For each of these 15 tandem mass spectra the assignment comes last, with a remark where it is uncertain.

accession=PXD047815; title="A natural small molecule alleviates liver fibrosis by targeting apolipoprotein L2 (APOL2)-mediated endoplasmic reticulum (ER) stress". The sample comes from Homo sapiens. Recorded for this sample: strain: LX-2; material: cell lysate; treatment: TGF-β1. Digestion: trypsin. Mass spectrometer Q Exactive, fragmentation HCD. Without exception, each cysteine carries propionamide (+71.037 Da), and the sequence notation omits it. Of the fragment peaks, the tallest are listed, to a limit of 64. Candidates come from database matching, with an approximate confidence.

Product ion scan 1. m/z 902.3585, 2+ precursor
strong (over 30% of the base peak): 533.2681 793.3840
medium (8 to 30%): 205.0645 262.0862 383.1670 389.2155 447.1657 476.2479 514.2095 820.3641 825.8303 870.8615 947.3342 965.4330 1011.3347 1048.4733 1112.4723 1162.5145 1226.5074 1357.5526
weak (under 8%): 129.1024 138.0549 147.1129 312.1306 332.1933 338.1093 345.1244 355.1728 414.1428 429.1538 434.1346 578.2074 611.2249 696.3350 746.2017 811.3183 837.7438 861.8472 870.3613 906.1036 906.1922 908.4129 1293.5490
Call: M(+15.99)GGGGAMNM(+15.99)GDPYGSGGQK
Reliability: 99%
Elemental formula: C70H110N22O28S3
Share of listed intensity explained: 84%
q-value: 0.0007
Taxon: Homo sapiens
Peak identities:
  129.1024 y(1)-H2O+
  147.1129 y(1)+
  205.0645 b(2)+
  262.0862 b(3)+
  312.1306 b(5)-CH4SO+
  332.1933 y(3)+
  383.1670 b(6)-CH4SO+
  389.2155 y(4)+
  429.1538 b(6)-H2O+
  434.1346 int(NM(+15.99)GD)
  447.1657 b(6)+
  476.2479 y(5)+
  514.2095 b(7)-CH4SO+
  533.2681 y(6)+
  578.2074 b(7)+
  696.3350 y(7)+
  793.3840 y(8)+
  870.3613 prec-CH4SO++
  908.4129 y(9)+
  947.3342 b(11)-CH4SO+
  965.4330 y(10)+
  1011.3347 b(11)+
  1048.4733 y(11)-CH4SO+
  1112.4723 y(11)+
  1162.5145 y(12)-CH4SO+
  1226.5074 y(12)+
  1293.5490 y(13)-CH4SO+
  1357.5526 y(13)+

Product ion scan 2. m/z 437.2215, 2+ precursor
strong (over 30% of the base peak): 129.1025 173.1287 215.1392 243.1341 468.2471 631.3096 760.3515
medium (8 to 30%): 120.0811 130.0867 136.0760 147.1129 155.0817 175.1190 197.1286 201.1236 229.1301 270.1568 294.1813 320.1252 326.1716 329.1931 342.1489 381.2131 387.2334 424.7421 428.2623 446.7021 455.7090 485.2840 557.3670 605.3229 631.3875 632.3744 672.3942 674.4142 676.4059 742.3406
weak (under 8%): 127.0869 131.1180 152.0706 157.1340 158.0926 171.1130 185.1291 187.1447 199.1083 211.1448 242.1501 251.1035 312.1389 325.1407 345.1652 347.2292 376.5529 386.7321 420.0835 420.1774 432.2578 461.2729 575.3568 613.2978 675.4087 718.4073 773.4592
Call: LEYSSFK
Reliability: 99%
Elemental formula: C41H60N8O13
Share of listed intensity explained: 50%
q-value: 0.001
Taxon: Homo sapiens
Peak identities:
  120.0811 immonium F
  129.1025 y(1)-H2O+
  130.0867 y(1)-NH3+
  136.0760 immonium Y
  147.1129 y(1)+
  215.1392 a(2)+
  243.1341 b(2)+
  251.1035 int(YS)
  294.1813 y(2)+
  381.2131 y(3)+
  468.2471 y(4)+
  613.2978 y(5)-H2O+
  631.3096 y(5)+
  742.3406 y(6)-H2O+
  760.3515 y(6)+

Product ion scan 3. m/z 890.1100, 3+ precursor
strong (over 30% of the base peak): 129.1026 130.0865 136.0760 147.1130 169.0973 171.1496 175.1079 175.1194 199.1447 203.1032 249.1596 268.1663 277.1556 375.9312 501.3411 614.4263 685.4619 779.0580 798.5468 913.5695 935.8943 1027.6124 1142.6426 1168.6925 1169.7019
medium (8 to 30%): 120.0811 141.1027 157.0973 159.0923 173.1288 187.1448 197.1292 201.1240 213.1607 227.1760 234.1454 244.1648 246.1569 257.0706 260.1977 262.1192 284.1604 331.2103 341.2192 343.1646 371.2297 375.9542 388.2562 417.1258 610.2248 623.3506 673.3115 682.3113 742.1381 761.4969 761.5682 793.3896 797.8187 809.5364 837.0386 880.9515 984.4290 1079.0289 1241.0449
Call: YIVHKEFDDDTYDNDIALLQLK
Reliability: 99%
Elemental formula: C121H182N28O40
Share of listed intensity explained: 48%
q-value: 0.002
Taxon: Homo sapiens
Peak identities:
  120.0811 immonium F
  129.1026 y(1)-H2O+
  130.0865 y(1)-NH3+
  136.0760 immonium Y
  147.1130 y(1)+
  213.1607 int(IV)
  227.1760 int(LL)
  249.1596 a(2)+
  260.1977 y(2)+
  277.1556 b(2)+
  343.1646 int(NDI)
  371.2297 y(3)-NH3+
  388.2562 y(3)+
  501.3411 y(4)+
  614.4263 y(5)+
  673.3115 b(11)-H2O++
  682.3113 b(11)++
  685.4619 y(6)+
  798.5468 y(7)+
  913.5695 y(8)+
  935.8943 b(15)++
  1027.6124 y(9)+
  1142.6426 y(10)+

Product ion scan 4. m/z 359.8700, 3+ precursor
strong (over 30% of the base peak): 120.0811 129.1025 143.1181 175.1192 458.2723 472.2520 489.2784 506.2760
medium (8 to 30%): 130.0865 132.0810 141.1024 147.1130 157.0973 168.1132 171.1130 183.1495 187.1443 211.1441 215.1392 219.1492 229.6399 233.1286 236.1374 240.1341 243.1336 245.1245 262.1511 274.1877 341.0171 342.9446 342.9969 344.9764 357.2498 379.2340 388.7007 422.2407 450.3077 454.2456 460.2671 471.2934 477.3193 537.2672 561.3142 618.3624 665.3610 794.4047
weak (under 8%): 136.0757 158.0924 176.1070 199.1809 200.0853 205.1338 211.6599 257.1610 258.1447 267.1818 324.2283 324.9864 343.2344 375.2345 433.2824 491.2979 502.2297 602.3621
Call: GLLEKDFQK
Reliability: 99%
Elemental formula: C49H80N12O15
Share of listed intensity explained: 33%
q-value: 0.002
Taxon: Homo sapiens
Peak identities:
  120.0811 immonium F
  129.1025 y(1)-H2O+
  130.0865 y(1)-NH3+
  143.1181 a(2)+
  147.1130 y(1)+
  171.1130 b(2)+
  257.1610 y(2)-H2O+
  258.1447 y(2)-NH3+
  388.7007 y(6)-H2O++
  422.2407 y(3)+
  454.2456 y(7)++
  537.2672 y(4)+
  665.3610 y(5)+
  794.4047 y(6)+

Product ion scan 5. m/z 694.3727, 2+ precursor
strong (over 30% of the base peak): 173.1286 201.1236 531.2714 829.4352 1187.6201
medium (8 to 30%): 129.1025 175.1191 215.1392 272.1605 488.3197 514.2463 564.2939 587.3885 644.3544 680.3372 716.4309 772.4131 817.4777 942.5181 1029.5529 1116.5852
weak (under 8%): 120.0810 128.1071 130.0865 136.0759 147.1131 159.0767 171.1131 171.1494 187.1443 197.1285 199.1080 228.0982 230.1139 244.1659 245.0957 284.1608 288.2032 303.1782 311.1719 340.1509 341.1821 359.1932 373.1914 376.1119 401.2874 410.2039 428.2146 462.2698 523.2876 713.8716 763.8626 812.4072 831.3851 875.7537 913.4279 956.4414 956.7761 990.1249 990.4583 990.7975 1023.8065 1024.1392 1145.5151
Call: TVASSLGQIPMQR
Reliability: 99%
Elemental formula: C58H102N18O19S
Share of listed intensity explained: 68%
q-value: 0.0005
Taxon: Homo sapiens
Peak identities:
  159.0767 int(AS)
  171.1131 int(VA)
  173.1286 a(2)+
  175.1191 y(1)+
  201.1236 b(2)+
  244.1659 a(3)+
  272.1605 b(3)+
  303.1782 y(2)+
  341.1821 b(4)-H2O+
  359.1932 b(4)+
  428.2146 b(5)-H2O+
  514.2463 y(4)-NH3+
  531.2714 y(4)+
  644.3544 y(5)+
  772.4131 y(6)+
  812.4072 y(7)-NH3+
  829.4352 y(7)+
  942.5181 y(8)+
  1029.5529 y(9)+
  1116.5852 y(10)+
  1187.6201 y(11)+

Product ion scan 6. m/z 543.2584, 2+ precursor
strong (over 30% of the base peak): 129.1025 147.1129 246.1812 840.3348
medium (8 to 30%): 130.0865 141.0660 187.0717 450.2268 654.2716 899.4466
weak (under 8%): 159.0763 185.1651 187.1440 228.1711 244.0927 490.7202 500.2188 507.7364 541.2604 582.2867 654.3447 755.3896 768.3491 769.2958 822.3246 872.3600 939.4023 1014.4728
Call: EFCFQNVK
Reliability: 55%
Close rivals: something unlisted (45%)
Peak identities:
  129.1025 y(1)-H2O+
  130.0865 y(1)-NH3+
  147.1129 y(1)+
  228.1711 y(2)-H2O+
  246.1812 y(2)+
  822.3246 b(6)-H2O+
  840.3348 b(6)+
  939.4023 b(7)+

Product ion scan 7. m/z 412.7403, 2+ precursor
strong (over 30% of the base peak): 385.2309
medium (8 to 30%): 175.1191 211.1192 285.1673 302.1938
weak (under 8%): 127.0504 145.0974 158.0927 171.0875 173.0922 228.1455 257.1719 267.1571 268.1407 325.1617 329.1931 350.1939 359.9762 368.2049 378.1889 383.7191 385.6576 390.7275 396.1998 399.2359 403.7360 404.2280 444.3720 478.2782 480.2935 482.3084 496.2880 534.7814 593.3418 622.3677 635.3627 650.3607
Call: ELRPGPR
Reliability: 45%
Close rivals: IPREPGR (5%); something unlisted (50%)
Peak identities (best match):
  158.0927 y(1)-NH3+
  175.1191 y(1)+
  329.1931 y(3)+
  399.2359 b(3)+
  403.7360 prec-H2O++
  404.2280 prec-NH3++
  478.2782 b(4)-H2O+
  496.2880 b(4)+
  622.3677 a(6)+
  650.3607 b(6)+

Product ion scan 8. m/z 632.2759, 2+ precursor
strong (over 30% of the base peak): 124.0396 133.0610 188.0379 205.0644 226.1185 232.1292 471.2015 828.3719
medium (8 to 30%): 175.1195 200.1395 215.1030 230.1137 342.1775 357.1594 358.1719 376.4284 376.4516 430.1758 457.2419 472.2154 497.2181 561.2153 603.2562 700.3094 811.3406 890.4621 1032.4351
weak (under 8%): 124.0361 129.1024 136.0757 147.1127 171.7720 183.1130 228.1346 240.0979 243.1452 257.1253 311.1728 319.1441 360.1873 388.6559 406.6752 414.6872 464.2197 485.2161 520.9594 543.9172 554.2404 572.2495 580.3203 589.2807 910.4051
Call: GM(+15.99)PQMNTQQVN
Reliability: 99%
Elemental formula: C49H82N16O19S2
Share of listed intensity explained: 49%
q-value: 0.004
Taxon: Homo sapiens
Peak identities:
  133.0610 y(1)+
  205.0644 b(2)+
  215.1030 y(2)-NH3+
  232.1292 y(2)+
  342.1775 y(3)-H2O+
  357.1594 int(PQM)
  358.1719 int(TQQ)
  360.1873 y(3)+
  430.1758 b(4)+
  457.2419 int(TQQV)
  471.2015 int(PQMN)
  472.2154 int(NTQQ)
  497.2181 b(5)-CH4SO+
  561.2153 b(5)+
  572.2495 int(PQMNT)
  700.3094 int(PQMNTQ)

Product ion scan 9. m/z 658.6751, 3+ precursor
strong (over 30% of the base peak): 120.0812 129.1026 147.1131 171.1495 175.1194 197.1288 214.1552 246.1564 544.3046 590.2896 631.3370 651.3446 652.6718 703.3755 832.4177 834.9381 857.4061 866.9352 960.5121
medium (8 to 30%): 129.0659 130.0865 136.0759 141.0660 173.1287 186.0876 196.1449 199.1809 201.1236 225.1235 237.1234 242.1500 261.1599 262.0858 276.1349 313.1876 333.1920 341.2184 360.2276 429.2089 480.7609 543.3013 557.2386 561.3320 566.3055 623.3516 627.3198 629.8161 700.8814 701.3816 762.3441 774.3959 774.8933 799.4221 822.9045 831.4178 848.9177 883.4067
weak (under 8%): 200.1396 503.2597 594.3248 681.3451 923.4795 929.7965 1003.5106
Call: QLANM(+15.99)VNNLKEISQEAR
Reliability: 99%
Elemental formula: C81H140N26O29S
Share of listed intensity explained: 54%
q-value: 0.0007
Taxon: Homo sapiens
Peak identities:
  173.1287 int(IS-CO)
  175.1194 y(1)+
  186.0876 int(AN)
  201.1236 int(IS)
  214.1552 a(2)+
  225.1235 b(2)-NH3+
  242.1500 b(2)+
  246.1564 y(2)+
  262.0858 int(NM(+15.99))
  313.1876 b(3)+
  480.7609 y(8)++
  503.2597 y(4)+
  557.2386 b(5)-NH3+
  590.2896 y(5)+
  594.3248 y(10)++
  627.3198 b(11)-H2O++
  651.3446 y(11)++
  652.6718 prec-H2O+++
  700.8814 y(12)++
  701.3816 y(12)++ isotope
  703.3755 y(6)+
  774.3959 y(13)++
  799.4221 y(14)-CH4SO++
  822.9045 y(14)-NH3++
  831.4178 y(14)++
  832.4177 y(7)+
  834.9381 y(15)-CH4SO++
  866.9352 y(15)++
  883.4067 b(8)-H2O+
  923.4795 y(16)++
  960.5121 y(8)+

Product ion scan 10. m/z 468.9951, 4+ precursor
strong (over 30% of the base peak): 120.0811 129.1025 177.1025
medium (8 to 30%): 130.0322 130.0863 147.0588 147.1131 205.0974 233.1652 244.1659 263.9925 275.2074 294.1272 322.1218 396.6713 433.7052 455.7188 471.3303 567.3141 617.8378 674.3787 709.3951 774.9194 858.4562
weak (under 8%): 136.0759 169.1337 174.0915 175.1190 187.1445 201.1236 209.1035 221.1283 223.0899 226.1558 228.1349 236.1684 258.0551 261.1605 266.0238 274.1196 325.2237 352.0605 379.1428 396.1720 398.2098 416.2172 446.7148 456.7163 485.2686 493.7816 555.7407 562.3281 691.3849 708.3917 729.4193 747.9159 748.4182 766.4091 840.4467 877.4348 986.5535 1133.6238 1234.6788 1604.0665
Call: GFCFITFKEEEPVKK
Reliability: 99%
Elemental formula: C88H133N19O24S
Share of listed intensity explained: 70%
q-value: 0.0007
Taxon: Homo sapiens
Peak identities:
  120.0811 immonium F
  129.1025 y(1)-H2O+
  130.0863 y(1)-NH3+
  147.1131 y(1)+
  177.1025 a(2)+
  205.0974 b(2)+
  233.1652 int(FI-CO)
  236.1684 y(4)++
  261.1605 int(FI)
  275.2074 y(2)+
  294.1272 int(FC-CO)
  322.1218 int(FC)
  325.2237 int(PVK)
  379.1428 b(3)+
  471.3303 y(4)+
  485.2686 y(8)-NH3++
  493.7816 y(8)++
  567.3141 y(9)++
  617.8378 y(10)++
  674.3787 y(11)++
  729.4193 y(6)+
  747.9159 y(12)++
  748.4182 y(12)++ isotope
  840.4467 y(7)-H2O+
  858.4562 y(7)+
  986.5535 y(8)+
  1133.6238 y(9)+
  1234.6788 y(10)+

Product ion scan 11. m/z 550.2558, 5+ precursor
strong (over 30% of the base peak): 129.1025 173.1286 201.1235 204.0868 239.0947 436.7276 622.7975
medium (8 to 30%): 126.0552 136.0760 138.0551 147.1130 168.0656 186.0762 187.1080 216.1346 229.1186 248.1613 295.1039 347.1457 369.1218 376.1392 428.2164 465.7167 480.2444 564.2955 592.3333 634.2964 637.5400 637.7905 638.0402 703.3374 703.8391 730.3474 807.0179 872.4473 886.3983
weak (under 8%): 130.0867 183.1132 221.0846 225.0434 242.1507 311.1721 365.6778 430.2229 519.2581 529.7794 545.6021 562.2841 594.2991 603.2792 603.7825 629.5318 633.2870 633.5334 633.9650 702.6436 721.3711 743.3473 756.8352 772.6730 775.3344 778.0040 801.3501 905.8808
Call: no peptide assigned

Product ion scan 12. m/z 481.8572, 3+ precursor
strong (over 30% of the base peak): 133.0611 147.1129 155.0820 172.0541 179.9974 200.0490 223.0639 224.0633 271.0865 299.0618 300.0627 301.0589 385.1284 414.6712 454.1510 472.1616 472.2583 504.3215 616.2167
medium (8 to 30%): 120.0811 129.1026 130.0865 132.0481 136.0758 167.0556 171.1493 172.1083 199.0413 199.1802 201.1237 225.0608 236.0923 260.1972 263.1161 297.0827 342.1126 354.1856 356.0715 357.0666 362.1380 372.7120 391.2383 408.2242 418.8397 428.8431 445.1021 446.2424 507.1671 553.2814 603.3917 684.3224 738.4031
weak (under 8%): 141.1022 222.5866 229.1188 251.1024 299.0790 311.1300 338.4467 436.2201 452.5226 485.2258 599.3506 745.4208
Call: unassigned

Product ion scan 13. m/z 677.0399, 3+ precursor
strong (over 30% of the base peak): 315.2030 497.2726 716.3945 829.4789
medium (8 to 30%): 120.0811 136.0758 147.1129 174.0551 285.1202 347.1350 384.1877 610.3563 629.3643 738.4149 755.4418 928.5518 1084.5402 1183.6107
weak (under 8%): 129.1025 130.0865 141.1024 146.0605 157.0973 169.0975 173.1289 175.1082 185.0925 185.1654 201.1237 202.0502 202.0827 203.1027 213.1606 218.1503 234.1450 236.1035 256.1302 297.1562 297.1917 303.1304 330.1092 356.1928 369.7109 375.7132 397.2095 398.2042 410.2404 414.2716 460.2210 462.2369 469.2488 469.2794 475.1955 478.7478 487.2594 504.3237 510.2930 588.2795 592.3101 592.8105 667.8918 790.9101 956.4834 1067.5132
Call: not identified

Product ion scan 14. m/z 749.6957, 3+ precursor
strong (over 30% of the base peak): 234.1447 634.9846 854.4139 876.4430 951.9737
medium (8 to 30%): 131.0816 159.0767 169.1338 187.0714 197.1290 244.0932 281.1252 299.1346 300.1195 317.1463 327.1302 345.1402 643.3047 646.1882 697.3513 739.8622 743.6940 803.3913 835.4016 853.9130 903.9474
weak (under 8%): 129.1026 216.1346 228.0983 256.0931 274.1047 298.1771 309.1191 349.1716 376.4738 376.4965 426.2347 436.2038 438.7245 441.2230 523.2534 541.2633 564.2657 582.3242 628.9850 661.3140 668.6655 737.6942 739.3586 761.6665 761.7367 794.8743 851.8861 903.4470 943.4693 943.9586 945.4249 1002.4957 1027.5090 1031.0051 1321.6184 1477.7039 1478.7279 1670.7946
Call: unidentified

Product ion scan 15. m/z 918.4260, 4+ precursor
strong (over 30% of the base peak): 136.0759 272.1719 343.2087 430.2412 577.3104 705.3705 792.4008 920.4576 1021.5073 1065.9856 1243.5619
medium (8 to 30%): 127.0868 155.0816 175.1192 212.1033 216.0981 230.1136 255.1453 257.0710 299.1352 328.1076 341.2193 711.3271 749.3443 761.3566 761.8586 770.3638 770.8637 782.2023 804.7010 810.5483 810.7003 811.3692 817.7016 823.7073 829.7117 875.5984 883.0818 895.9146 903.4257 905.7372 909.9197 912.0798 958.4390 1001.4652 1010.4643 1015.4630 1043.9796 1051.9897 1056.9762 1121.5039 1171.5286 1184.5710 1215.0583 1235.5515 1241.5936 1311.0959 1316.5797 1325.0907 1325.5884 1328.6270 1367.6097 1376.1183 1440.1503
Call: no peptide assigned